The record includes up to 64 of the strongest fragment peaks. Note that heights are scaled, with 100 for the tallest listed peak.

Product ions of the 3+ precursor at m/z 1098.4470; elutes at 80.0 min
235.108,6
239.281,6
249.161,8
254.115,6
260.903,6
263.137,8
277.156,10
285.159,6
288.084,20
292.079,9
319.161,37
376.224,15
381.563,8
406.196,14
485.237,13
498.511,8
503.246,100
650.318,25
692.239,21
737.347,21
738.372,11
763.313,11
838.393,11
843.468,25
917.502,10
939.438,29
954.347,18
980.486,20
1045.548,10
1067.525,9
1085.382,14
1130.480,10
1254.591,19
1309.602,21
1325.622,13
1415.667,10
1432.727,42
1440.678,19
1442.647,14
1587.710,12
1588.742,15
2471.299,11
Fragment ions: y3 +N[+0.9840]GK = 319.161 | y4 +S = 406.196 | y5 +P = 503.246 | y6 +F = 650.318 | y7 +S = 737.347 | y8 +T = 838.393 | y9 +T = 939.438 | y12 +SDI = 1254.591 | y13 +A = 1325.622 | b3 +DGD = 288.084 | b6 +MC[+57.0215]L = 692.239 | b8 +FD = 954.347 | b9 +M = 1085.382 | y5-18 = 485.237 | internal YA = 235.108 | internal MC[+57.0215] = 292.079
Possible peptides:
* DGDMC[+57.0215]LFDMGPEYNC[+57.0215]YASDITTSFPSN[+0.9840]GK - moderate, 80%

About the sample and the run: The proteins were cleaved with trypsin. The experiment used HCD for fragmentation.